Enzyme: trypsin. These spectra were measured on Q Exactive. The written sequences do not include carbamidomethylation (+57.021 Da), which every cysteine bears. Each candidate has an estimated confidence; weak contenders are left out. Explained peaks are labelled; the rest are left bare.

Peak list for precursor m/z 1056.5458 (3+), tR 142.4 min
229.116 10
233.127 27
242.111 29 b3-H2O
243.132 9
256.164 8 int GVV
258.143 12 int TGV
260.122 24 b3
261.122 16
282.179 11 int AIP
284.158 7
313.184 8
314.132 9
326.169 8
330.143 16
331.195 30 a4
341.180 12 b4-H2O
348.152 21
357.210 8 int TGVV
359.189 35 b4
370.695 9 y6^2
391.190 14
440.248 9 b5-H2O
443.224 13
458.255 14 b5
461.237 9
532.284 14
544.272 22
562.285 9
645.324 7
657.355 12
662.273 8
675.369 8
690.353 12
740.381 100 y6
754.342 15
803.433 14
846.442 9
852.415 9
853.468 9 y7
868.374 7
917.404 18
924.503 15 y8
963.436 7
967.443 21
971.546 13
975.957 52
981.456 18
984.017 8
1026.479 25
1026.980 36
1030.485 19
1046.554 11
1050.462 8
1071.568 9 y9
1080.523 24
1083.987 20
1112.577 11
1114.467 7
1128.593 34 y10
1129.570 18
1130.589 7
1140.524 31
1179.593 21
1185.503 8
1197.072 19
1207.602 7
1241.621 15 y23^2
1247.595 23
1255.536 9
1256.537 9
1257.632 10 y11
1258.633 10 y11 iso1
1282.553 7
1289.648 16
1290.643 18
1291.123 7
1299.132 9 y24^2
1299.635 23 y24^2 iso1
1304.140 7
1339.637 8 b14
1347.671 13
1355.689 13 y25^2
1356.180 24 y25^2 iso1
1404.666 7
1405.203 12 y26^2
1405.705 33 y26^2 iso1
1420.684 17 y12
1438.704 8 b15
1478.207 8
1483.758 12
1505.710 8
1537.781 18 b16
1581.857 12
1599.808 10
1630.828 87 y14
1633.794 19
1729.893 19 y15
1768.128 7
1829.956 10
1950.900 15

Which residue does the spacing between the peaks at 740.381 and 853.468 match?
The interval measures 113.087 and matches leucine or isoleucine (L/I), residue mass 113.084.

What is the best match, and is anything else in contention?
  TTGVVLDSGDGVTHVVPIYEGFAIPHSIMR - secure, 99%

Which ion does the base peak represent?
The peak at m/z 740.381 is the ion y6, which here means the last 6 residues (PHSIMR), charge 1+.

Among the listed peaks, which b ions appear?
b3, b4, b5, b14, b15 and b16.

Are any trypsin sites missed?
Missed cleavages: none.

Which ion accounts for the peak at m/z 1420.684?
The ion y12 gives the peak at m/z 1420.684; it corresponds to the last 12 residues (YEGFAIPHSIMR), charge 1+.